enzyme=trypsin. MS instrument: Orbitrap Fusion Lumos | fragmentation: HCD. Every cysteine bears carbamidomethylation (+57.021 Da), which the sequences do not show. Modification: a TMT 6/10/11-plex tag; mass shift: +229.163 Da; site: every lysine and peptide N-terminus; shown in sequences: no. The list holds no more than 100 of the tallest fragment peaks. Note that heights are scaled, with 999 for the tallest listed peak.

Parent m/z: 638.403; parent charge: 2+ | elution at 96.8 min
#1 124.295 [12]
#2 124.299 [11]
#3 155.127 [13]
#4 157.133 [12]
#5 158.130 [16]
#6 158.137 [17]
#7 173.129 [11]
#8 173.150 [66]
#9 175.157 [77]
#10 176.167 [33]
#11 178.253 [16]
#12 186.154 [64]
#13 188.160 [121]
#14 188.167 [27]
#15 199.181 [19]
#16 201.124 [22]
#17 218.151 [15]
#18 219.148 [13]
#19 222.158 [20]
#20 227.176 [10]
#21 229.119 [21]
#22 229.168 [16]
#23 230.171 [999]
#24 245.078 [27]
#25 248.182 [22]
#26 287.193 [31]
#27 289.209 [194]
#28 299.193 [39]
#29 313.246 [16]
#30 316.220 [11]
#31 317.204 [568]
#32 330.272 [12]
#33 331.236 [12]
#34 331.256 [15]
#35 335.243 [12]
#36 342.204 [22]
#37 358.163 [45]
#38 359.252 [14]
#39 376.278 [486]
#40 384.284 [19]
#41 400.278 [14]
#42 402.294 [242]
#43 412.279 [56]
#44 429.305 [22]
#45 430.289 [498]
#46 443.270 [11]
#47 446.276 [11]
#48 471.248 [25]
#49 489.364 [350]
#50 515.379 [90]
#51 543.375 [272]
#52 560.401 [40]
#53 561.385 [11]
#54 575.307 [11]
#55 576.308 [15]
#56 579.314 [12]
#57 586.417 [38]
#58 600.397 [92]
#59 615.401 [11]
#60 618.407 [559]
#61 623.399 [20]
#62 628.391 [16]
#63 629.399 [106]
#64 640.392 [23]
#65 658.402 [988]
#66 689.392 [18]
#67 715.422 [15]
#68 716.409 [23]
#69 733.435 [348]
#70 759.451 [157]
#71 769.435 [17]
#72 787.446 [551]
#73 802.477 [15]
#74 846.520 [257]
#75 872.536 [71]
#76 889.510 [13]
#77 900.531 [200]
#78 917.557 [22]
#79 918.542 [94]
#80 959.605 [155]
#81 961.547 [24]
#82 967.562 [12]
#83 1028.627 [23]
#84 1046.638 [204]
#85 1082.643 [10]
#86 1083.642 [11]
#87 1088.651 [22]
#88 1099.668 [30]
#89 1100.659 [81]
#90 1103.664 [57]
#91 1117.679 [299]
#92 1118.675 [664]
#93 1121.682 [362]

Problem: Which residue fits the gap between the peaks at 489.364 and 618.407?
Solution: The gap is 129.043, which matches glutamate (E), residue mass 129.043.

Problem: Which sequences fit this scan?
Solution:
1) SLLDELK (0.99)

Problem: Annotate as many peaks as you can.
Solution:
mz,ion
199.181,internal LL-CO
201.124,internal LD-CO
227.176,internal LL
229.119,internal LD
230.171,tag ion
245.078,internal DE
289.209,a1
317.204,b1
342.204,internal LLD
358.163,internal LDE
359.252,y1-NH3
376.278,y1
402.294,a2
412.279,b2-H2O
430.289,b2
471.248,internal LLDE
489.364,y2
515.379,a3
543.375,b3
600.397,y3-H2O
618.407,y3
629.399,p-H2O++
640.392,b4-H2O
658.402,b4
715.422,y4-H2O
716.409,y4-NH3
733.435,y4
759.451,a5
769.435,b5-H2O
787.446,b5
846.520,y5
872.536,a6
900.531,b6
959.605,y6

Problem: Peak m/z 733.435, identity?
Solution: You are looking at y4 at m/z 733.435, which corresponds to the last 4 residues (DELK), charge 1+.

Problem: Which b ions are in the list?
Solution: b1, b2, b3, b4, b5 and b6.

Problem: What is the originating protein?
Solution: Corrinoid protein DSY3155 (DSY3155, Q24SP8), residues 4 to 10; number of other genes with the same peptide: 1.